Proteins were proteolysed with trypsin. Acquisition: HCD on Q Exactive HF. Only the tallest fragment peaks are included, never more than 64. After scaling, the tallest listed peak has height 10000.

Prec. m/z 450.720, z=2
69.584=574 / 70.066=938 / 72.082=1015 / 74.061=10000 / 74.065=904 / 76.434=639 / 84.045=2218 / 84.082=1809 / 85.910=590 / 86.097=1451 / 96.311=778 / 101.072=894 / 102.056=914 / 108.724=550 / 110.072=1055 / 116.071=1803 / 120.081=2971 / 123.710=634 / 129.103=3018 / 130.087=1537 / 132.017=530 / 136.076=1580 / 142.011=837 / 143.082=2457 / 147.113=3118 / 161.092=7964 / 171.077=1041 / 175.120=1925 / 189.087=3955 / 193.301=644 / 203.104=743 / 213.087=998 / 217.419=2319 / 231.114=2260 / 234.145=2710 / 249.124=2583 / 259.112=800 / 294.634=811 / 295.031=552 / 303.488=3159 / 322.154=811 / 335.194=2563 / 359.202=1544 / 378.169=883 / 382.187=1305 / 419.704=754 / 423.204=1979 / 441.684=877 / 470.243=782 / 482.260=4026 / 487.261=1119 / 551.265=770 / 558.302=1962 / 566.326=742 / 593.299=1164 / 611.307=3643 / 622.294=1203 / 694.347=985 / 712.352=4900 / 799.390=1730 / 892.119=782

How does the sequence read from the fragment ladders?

Converting the precursor at m/z 450.720 (2+) to neutral mass gives 899.425 Da.

Start at 19.018 (water plus a proton) and follow the y series from the C-terminus:
y1 147.113: +128.095 = K
y2 234.145: +87.032 = S
y3 335.194: +101.049 = T
y4 482.260: +147.066 = F
y5 611.307: +129.047 = E
y6 712.352: +101.045 = T
y7 799.390: +87.038 = S
Beyond the last y ion, up to the whole peptide (MH+): 101.04 = T

Result: TSTEFTSK, 899.424 Da (calculated).

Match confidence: very high
Labelled peaks: 74.061 a1, 161.092 a2, 712.352 y6, 482.260 y4, 189.087 b2, 611.307 y5, 147.113 y1, 129.103 y1-H2O, 120.081 imm(F), 234.145 y2, 249.124 internal-FT, 335.194 y3, 231.114 internal-FT-H2O, 84.045 imm(E-H2O), 84.082 imm(K-NH3), 799.390 y7, 130.087 y1-NH3, 593.299 y5-H2O, 171.077 b2-H2O, 694.347 y6-H2O, 102.056 imm(E), 378.169 internal-TEF